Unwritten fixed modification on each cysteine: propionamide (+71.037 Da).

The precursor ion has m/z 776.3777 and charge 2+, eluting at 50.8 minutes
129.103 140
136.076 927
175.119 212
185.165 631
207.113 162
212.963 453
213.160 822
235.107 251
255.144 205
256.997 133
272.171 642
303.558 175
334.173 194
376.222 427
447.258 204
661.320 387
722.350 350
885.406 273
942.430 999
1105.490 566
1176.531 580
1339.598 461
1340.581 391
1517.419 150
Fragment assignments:
Y immonium: 136.08
y1: 175.12
a2: 185.17
internal YA-CO: 207.11
b2: 213.16
internal YA: 235.11
y2-NH3: 255.14
y2: 272.17
b3: 376.22
b4: 447.26
y6: 722.35
y7: 885.41
y8: 942.43
y9: 1105.49
y10: 1176.53
y11: 1339.60
Ranking:
  VLYAYGYYTGEPR (0.99)
Modifications: none
Molecular formula: C74H102N16O21
Explained intensity: 79%
Protein: Glutathione S-transferase 3, mitochondrial (MGST3, Q3T100)
Residues: 98-110
Taxon: Bos taurus

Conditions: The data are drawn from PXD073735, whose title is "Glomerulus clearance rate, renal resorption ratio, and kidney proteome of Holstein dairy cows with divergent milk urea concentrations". The sample was taken from Bos taurus. The sample: strain: German Holstein; material: kidney cortex and medulla; medium: total mixed ration, 15% crude protein. The protein sample was treated with trypsin for digestion. Measurements were performed with Q Exactive HF as the instrument.